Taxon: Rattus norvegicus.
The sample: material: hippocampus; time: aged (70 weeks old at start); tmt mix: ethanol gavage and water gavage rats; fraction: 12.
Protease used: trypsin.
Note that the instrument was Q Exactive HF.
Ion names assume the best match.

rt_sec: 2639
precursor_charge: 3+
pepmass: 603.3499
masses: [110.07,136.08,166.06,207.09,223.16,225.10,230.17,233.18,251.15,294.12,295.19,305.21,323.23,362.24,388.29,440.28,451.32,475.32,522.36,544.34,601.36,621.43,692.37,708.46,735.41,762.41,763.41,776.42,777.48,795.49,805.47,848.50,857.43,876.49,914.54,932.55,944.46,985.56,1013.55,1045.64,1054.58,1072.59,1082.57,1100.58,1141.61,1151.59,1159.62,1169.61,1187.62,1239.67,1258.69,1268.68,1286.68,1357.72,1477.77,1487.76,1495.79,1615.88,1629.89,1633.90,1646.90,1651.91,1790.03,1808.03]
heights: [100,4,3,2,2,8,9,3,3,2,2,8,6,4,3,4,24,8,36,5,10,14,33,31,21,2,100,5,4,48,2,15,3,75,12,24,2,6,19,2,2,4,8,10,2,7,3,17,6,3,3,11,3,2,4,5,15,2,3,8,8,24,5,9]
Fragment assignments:
  451.32 y1+ +K(tmtpro)
  522.36 y2+ +A
  621.43 y3+ +V
  708.46 y4+ +S
  795.49 y5+ +S
  932.55 y6+ +H
  1045.64 y7+ +I
  362.24 b1+ +(tmtpro)-G
  475.32 b2+ +L
  692.37 b4+ +C(cam)G
  763.41 b5+ +A
  876.49 b6+ +I
  1013.55 b7+ +H
  1100.58 b8+ +S
  1187.62 b9+ +S
  1286.68 b10+ +V
  1357.72 b11+ +A
  777.48 y5-H2O+
  914.54 y6-H2O+
  1082.57 b8-H2O+
  1169.61 b9-H2O+
  1268.68 b10-H2O+
  735.41 a5+
  848.50 a6+
  985.56 a7+
  1072.59 a8+
  1159.62 a9+
  1258.69 a10+
  1808.03 precursor+
  207.09 internal-HS-H2O
  223.16 internal-IH-CO
  225.10 internal-HS
  251.15 internal-IH
  110.07 immonium H
  305.21 intact tag
Suggested sequence: (tmtpro)-GLC(cam)GAIHSSVAK(tmtpro) (99%)
Calculated mass: 1807.0271 Da | Precursor error: +0.4 ppm | Share of listed intensity explained: 82% | Bond coverage: 10 of 11 | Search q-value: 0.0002 | Precursor neutral mass: 1807.028 Da